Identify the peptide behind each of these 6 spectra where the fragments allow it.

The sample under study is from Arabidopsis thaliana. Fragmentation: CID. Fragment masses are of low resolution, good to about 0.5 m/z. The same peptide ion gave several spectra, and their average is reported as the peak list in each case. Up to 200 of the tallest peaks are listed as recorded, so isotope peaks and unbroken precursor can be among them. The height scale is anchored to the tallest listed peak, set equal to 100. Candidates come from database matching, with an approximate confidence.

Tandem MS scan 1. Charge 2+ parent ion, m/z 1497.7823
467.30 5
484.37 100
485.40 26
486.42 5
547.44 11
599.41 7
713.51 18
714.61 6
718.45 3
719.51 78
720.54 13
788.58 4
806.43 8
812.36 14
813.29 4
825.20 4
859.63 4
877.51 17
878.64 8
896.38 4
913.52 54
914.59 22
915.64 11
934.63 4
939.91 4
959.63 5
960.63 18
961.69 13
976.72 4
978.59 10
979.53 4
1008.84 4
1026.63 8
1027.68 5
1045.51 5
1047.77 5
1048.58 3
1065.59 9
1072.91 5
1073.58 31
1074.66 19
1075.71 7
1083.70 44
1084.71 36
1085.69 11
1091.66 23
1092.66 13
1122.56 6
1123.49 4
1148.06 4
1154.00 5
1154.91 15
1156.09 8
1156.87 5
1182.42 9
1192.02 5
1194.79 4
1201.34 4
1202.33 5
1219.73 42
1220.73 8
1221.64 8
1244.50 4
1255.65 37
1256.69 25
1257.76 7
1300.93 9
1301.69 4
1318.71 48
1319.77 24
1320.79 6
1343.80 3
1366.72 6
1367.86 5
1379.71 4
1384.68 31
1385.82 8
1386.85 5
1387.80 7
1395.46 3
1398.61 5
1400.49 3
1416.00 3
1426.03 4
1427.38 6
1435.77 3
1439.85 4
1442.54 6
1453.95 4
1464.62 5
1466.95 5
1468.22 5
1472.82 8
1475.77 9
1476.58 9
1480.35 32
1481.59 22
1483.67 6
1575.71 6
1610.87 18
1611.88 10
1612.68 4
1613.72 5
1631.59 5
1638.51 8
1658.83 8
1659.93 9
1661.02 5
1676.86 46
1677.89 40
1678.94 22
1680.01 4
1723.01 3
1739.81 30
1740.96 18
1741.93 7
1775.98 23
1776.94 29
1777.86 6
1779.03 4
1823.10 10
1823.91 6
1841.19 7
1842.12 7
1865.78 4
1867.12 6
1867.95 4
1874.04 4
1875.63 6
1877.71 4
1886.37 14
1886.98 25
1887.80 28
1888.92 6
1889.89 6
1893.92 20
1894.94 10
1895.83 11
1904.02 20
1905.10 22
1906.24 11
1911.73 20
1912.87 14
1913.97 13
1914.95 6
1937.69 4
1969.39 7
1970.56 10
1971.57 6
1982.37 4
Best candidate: [+304.2054]-LEGDSATIQVYEETAGLTVNDPVLR 0.99
Cleavages seen: 18 of 24; Species: Arabidopsis thaliana
What each peak is: 467.30 y(4)-NH3 | 484.37 y(4) | 485.40 y(4) M+1 | 547.44 b(2) | 599.41 y(5) | 713.51 y(6) | 714.61 y(6) M+1 | 719.51 b(4) | 720.54 b(4) M+1 | 806.43 b(5) | 812.36 y(7) | 813.29 y(7) M+1 | 877.51 b(6) | 878.64 b(6) M+1 | 913.52 y(8) | 914.59 y(8) M+1 | 960.63 b(7)-H2O | 961.69 b(7)-H2O M+1 | 978.59 b(7) | 979.53 b(7) M+1 | 1026.63 y(9) | 1027.68 y(9) M+1 | 1065.59 y(10)-H2O | 1073.58 b(8)-H2O | 1074.66 b(8)-H2O M+1 | 1083.70 y(10) | 1084.71 y(10) M+1 | 1091.66 b(8) | 1092.66 b(8) M+1 | 1154.91 y(11) | 1156.09 y(11) M+1 | 1219.73 b(9) | 1220.73 b(9) M+1 | 1255.65 y(12) | 1256.69 y(12) M+1 | 1318.71 b(10) | 1319.77 b(10) M+1 | 1366.72 y(13)-H2O | 1384.68 y(13) | 1385.82 y(13) M+1 | 1464.62 b(11)-NH3 | 1610.87 b(12) | 1611.88 b(12) M+1 | 1658.83 y(15)-H2O | 1659.93 y(15)-H2O M+1 | 1676.86 y(15) | 1677.89 y(15) M+1 | 1739.81 b(13) | 1740.96 b(13) M+1 | 1775.98 y(16) | 1776.94 y(16) M+1 | 1886.98 y(17)-NH3 | 1887.80 y(17)-NH3 M+1 | 1893.92 b(15)-H2O | 1904.02 y(17) | 1905.10 y(17) M+1

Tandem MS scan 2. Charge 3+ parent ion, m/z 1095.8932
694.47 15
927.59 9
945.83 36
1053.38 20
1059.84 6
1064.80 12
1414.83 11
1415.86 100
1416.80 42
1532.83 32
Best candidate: [+304.2054]-WPLGWPVGAFPGPQ[+0.9840]GPYYC[+57.0215]GVGADK[+304.2054] 0.60
What each peak is: 694.47 y(4) | 1064.80 y(18)-H2O 2+ | 1415.86 b(10) | 1416.80 b(10) M+1

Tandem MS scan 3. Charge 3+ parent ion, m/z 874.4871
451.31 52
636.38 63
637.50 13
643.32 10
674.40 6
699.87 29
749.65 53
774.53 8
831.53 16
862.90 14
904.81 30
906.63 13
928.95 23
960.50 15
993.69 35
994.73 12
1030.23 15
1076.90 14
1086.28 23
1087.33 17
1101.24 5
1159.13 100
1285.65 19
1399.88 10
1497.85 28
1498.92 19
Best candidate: [+304.2054]-WIQLDEPVLVMDLEGQK[+304.2054] 0.90
Cleavages seen: 7 of 16; Species: Arabidopsis thaliana
What each peak is: 451.31 y(1) | 636.38 y(3) | 637.50 y(3) M+1 | 643.32 b(8) 2+ | 699.87 b(9) 2+ | 749.65 b(10) 2+ | 831.53 y(12) 2+ | 928.95 b(13) 2+ | 960.50 b(5) | 993.69 b(14) 2+ | 1086.28 b(16) 2+ | 1285.65 b(8) | 1497.85 b(10) | 1498.92 b(10) M+1

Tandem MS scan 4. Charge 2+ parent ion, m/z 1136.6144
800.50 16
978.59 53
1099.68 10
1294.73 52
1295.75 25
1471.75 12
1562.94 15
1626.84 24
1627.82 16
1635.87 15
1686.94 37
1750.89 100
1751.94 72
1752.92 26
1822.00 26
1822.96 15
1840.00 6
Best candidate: [+304.2054]-NQVAM[+15.9949]NPVNTVFDAK[+304.2054] 0.90
Cleavages seen: 5 of 14
What each peak is: 978.59 b(6) | 1294.73 y(9) | 1295.75 y(9) M+1 | 1471.75 b(11)-NH3 | 1626.84 y(12) | 1627.82 y(12) M+1 | 1635.87 b(12) | 1750.89 b(13) | 1751.94 b(13) M+1 | 1822.00 b(14) | 1822.96 b(14) M+1

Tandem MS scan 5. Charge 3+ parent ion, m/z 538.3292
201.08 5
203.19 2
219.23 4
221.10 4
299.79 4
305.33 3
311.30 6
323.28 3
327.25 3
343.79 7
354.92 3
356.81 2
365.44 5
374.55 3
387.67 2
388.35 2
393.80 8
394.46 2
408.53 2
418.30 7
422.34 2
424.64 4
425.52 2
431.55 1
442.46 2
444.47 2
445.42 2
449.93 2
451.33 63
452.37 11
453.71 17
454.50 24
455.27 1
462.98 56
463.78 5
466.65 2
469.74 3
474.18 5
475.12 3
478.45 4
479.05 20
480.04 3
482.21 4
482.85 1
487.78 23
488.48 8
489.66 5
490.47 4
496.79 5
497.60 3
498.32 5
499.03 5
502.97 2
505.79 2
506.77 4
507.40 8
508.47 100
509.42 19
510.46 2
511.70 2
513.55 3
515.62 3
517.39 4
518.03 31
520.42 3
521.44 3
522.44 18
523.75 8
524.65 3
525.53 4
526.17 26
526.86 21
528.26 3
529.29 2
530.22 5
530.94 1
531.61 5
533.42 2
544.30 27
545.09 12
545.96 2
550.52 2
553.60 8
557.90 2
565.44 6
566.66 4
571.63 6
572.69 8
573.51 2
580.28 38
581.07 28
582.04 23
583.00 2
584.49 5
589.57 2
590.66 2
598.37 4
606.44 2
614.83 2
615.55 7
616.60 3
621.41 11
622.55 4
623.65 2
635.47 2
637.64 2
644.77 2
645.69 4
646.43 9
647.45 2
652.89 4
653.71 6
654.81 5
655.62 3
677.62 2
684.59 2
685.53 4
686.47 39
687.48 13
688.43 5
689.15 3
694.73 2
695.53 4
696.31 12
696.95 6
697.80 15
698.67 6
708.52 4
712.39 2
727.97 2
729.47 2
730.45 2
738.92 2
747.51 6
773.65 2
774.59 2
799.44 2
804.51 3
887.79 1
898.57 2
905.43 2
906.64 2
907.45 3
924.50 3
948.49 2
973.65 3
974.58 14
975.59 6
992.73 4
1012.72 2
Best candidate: [+304.2054]-IDITGTSIGK[+304.2054] 0.99
Cleavages seen: 8 of 9; Species: Arabidopsis thaliana
What each peak is: 393.80 b(5)-H2O 2+ | 418.30 b(1) | 451.33 y(1) | 452.37 y(1) M+1 | 453.71 b(6) 2+ | 487.78 b(7)-H2O 2+ | 508.47 y(2) | 509.42 y(2) M+1 | 544.30 b(8)-H2O 2+ | 621.41 y(3) | 622.55 y(3) M+1 | 646.43 b(3) | 647.45 b(3) M+1 | 708.52 y(4) | 747.51 b(4) | 804.51 b(5) | 974.58 b(7)-H2O | 975.59 b(7)-H2O M+1

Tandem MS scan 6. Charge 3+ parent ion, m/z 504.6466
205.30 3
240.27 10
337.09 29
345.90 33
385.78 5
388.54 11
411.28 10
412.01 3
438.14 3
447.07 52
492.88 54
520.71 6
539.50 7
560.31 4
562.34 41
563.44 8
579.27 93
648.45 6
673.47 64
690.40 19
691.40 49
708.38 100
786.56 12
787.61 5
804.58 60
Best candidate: [+304.2054]-IVSSIEQK[+304.2054] 0.90
Cleavages seen: 3 of 7
What each peak is: 337.09 b(4)-H2O 2+ | 345.90 b(4) 2+ | 411.28 y(4) 2+ | 579.27 y(2) | 690.40 y(3)-H2O | 691.40 b(4) | 708.38 y(3) | 786.56 b(5)-H2O | 787.61 b(5)-H2O M+1 | 804.58 b(5)